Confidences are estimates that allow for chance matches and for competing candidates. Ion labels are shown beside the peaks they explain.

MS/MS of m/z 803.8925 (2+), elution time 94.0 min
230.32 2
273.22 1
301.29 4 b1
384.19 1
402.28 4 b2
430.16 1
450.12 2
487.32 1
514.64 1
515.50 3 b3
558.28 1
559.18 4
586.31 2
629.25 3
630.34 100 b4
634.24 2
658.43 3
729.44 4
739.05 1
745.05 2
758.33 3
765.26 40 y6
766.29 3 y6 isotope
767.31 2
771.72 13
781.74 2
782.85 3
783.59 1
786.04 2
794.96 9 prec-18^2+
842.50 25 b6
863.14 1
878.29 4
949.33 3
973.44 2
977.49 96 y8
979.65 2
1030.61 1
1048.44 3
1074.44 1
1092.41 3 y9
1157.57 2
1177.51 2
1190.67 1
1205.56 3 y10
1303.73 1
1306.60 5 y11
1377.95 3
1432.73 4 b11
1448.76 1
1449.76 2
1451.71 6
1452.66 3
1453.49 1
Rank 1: [TMT6plex]-ATLDPDMGC[Carbamidomethyl]LER 0.99
Mods: a TMT 6/10/11-plex tag on the N-terminus and carbamidomethylation on C9; Intensity explained: 76%; Backbone bonds with an ion: 6 of 11; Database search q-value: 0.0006; Protein: Aspartate aminotransferase (PAPYR_10342, A0ABQ8U9X9); Species: Paratrimastix pyriformis; Neutral mass: 1605.770 Da; Peptide ends: one end was not made by the enzyme; Residues whose order the peaks leave open: P5-D6, M7-E11

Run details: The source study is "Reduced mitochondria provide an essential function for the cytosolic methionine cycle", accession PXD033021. The sample was prepared from Paratrimastix pyriformis. Sample details: material: cells; tmt channels: differential centrifugation subcellular fractions (LOPIT). Cleaved with trypsin. Tandem mass spectra were obtained on Orbitrap Fusion by means of CID fragmentation. Low-resolution MS/MS; allow 0.5 m/z on fragment masses.